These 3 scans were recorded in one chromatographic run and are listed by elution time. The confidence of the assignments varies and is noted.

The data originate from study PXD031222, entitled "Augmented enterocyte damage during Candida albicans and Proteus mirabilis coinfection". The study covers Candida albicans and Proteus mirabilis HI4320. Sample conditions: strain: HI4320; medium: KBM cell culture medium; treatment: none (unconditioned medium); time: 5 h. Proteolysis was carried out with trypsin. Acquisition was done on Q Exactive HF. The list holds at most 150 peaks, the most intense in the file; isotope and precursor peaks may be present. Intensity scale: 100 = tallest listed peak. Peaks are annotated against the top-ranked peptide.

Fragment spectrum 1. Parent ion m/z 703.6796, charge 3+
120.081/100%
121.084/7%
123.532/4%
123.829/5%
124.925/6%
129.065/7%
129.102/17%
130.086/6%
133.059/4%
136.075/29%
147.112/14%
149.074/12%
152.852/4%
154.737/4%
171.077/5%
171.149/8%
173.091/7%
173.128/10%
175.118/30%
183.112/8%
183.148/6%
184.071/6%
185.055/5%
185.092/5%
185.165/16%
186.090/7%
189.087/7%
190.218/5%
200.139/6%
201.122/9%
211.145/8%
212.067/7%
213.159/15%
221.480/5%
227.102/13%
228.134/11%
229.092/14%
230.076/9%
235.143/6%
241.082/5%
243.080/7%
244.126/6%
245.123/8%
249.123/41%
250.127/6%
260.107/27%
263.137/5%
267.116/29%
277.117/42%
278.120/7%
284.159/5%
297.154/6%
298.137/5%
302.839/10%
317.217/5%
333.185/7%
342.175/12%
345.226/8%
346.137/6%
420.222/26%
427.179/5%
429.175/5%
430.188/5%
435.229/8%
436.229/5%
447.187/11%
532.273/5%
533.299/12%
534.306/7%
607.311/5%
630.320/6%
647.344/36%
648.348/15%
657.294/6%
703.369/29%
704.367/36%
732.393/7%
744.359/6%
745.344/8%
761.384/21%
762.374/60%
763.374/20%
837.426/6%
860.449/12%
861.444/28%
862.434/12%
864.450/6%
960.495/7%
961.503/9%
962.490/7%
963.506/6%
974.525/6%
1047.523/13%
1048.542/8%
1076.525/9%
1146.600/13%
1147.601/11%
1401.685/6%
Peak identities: 175.12 -> y1 +R | 333.19 -> y3 +AS | 420.22 -> y4 +S | 533.30 -> y5 +L | 647.34 -> y6 +N | 762.37 -> y7 +N[Deamidated] | 861.44 -> y8 +V | 962.49 -> y9 +T | 1076.53 -> y10 +N | 277.12 -> b2 +FE | 245.12 -> y2-NH3 | 630.32 -> y6-NH3 | 744.36 -> y7-H2O | 745.34 -> y7-NH3 | 864.45 -> y16-H2O^2 | 346.14 -> b3-H2O | 447.19 -> b4-H2O | 249.12 -> a2 | 171.08 -> internal ST-H2O | 173.13 -> internal TV-CO | 183.11 -> internal TV-H2O | 189.09 -> internal ST | 200.14 -> internal IN-CO | 201.12 -> internal TV | 228.13 -> internal IN | 229.09 -> internal NN | 230.08 -> internal N[Deamidated]N | 342.18 -> internal INN | 430.19 -> internal NTVN[Deamidated] | 120.08 -> immonium F | 121.08 -> immonium F iso1 | 250.13 -> a2 iso1 | 278.12 -> b2 iso1 | 534.31 -> y5 iso1 | 648.35 -> y6 iso1 | 763.37 -> y7 iso1
Candidates, best first:
1) FESTINNLNNTVN[Deamidated]NLSASR (confidence 90%)
2) FESTINNLNN[Deamidated]TVNNLSASR (confidence 5%)
Chemical formula: C87H141N27O34
Order taken from the database: F1-E2, S3-N9, A17-S18

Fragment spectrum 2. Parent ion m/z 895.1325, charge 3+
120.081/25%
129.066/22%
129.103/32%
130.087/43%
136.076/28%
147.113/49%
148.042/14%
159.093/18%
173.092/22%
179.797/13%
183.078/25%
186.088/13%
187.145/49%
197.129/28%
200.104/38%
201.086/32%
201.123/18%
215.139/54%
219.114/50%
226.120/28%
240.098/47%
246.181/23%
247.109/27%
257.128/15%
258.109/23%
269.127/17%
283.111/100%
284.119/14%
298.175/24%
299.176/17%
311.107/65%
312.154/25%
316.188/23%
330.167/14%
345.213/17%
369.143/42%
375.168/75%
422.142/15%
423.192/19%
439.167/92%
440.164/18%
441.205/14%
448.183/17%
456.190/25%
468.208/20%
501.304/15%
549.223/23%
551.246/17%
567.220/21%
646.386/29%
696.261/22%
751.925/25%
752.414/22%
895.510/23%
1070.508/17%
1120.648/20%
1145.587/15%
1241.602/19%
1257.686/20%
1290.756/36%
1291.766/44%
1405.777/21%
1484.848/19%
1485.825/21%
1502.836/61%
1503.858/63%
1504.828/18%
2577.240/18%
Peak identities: 147.11 -> y1 +K | 246.18 -> y2 +V | 1120.65 -> y10 | 1290.76 -> y12 +GL | 1405.78 -> y13 +N[Deamidated] | 1502.84 -> y14 +P | 751.93 -> y14^2 | 311.11 -> b2 +M[Oxidation]Y | 439.17 -> b3 +Q | 567.22 -> b4 +Q | 696.26 -> b5 +E | 129.10 -> y1-H2O | 130.09 -> y1-NH3 | 1484.85 -> y14-H2O | 1485.83 -> y14-NH3 | 247.11 -> b2-CH4SO | 422.14 -> b3-NH3 | 549.22 -> b4-H2O | 283.11 -> a2 | 298.18 -> internal TIT-H2O | 312.15 -> internal EVT-H2O | 316.19 -> internal TIT | 330.17 -> internal EVT | 136.08 -> immonium Y | 1291.77 -> y12 iso1
Candidates, best first:
1) M[Oxidation]YQQEVTITAPN[Deamidated]GLHTRPAAQLVK (confidence 90%)
Chemical formula: C117H191N33O37S
Protein: Phosphocarrier protein HPr (hpr, B4EZR6)
Position in protein: 1-24
Order taken from the database: M1-Y2, V6-A10, G13-L14, H15-L22

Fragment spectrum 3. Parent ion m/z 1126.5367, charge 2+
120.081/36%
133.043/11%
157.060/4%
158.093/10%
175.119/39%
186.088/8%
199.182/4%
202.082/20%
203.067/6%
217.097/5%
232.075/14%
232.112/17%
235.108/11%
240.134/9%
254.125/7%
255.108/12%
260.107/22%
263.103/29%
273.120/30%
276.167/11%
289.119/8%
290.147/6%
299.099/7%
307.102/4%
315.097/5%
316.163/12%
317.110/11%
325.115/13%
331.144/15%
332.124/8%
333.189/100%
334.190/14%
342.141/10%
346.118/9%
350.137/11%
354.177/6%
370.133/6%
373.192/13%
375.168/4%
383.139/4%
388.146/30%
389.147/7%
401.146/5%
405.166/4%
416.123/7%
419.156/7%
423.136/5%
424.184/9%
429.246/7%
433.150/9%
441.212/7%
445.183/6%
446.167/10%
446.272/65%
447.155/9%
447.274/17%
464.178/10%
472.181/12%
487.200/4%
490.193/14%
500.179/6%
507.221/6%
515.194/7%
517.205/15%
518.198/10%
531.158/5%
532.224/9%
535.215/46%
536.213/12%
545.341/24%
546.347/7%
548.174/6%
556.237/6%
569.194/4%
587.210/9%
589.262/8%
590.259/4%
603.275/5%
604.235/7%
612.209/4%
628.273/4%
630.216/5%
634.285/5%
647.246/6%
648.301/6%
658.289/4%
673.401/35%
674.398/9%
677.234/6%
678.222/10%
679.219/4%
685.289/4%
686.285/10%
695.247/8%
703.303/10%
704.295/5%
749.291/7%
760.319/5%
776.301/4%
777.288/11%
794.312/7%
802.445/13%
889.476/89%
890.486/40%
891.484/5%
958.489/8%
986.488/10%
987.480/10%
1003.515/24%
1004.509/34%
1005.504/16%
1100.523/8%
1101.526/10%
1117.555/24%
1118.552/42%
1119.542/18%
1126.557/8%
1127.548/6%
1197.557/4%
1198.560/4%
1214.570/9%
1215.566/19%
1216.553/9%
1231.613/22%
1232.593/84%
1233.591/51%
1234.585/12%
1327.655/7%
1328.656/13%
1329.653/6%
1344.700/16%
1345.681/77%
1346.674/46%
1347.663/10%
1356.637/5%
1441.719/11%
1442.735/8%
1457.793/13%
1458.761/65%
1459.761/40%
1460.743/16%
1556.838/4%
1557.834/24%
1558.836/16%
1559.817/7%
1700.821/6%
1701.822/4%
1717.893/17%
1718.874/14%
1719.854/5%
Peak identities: 175.12 -> y1 +R | 276.17 -> y2 +T | 333.19 -> y3 +G | 446.27 -> y4 +I | 545.34 -> y5 +V | 673.40 -> y6 +Q | 802.45 -> y7 +E | 889.48 -> y8 +S | 1004.51 -> y9 +N[Deamidated] | 1118.55 -> y10 +N | 1232.59 -> y11 +N | 1345.68 -> y12 +L | 1458.76 -> y13 +L | 1557.83 -> y14 +V | 263.10 -> b2 +FD | 350.14 -> b3 +S | 464.18 -> b4 +N | 535.22 -> b5 +A | 695.25 -> b6 +C[Carbamidomethyl] | 794.31 -> b7 +V | 158.09 -> y1-NH3 | 316.16 -> y3-NH3 | 429.25 -> y4-NH3 | 986.49 -> y9-H2O | 1100.52 -> y10-H2O | 1101.53 -> y10-NH3 | 1214.57 -> y11-H2O | 1215.57 -> y11-NH3 | 1327.66 -> y12-H2O | 1328.66 -> y12-NH3 | 1441.72 -> y13-NH3 | 1700.82 -> y15-NH3 | 332.12 -> b3-H2O | 446.17 -> b4-H2O | 447.16 -> b4-NH3 | 517.21 -> b5-H2O | 677.23 -> b6-H2O | 678.22 -> b6-NH3 | 776.30 -> b7-H2O | 777.29 -> b7-NH3 | 235.11 -> a2 | 507.22 -> a5 | 186.09 -> internal NA | 202.08 -> internal SN | 203.07 -> internal DS | 232.08 -> internal AC[Carbamidomethyl] | 232.11 -> internal C[Carbamidomethyl]V-CO | 255.11 -> internal SNA-H2O | 260.11 -> internal C[Carbamidomethyl]V | 273.12 -> internal SNA | 299.10 -> internal DSN-H2O | 317.11 -> internal DSN | 331.14 -> internal AC[Carbamidomethyl]V | 346.12 -> internal NAC[Carbamidomethyl] | 373.19 -> internal C[Carbamidomethyl]VL | 388.15 -> internal DSNA | 433.15 -> internal SNAC[Carbamidomethyl] | 120.08 -> immonium F | 133.04 -> immonium C(cam) | 334.19 -> y3 iso1 | 389.15 -> internal DSNA iso1 | 447.27 -> y4 iso1 | 546.35 -> y5 iso1 | 674.40 -> y6 iso1 | 679.22 -> b6-NH3 iso1 | 890.49 -> y8 iso1 | 891.48 -> y8 iso2 | 1005.50 -> y9 iso1 | 1233.59 -> y11 iso1 | 1234.59 -> y11 iso2 | 1329.65 -> y12-NH3 iso1 | 1346.67 -> y12 iso1 | 1442.74 -> y13-NH3 iso1 | 1459.76 -> y13 iso1 | 1558.84 -> y14 iso1 | 1701.82 -> y15-NH3 iso1
Candidates, best first:
1) FDSNAC[Carbamidomethyl]VLLNNN[Deamidated]SEQVIGTR (confidence 40%)
2) FDSNAC[Carbamidomethyl]VLLNN[Deamidated]NSEQVIGTR (confidence 35%)
3) FDSNAC[Carbamidomethyl]VLLN[Deamidated]NNSEQVIGTR (confidence 20%)
Protein: Large ribosomal subunit protein uL14 (rplN, B4F1J4)
Position in protein: 79-98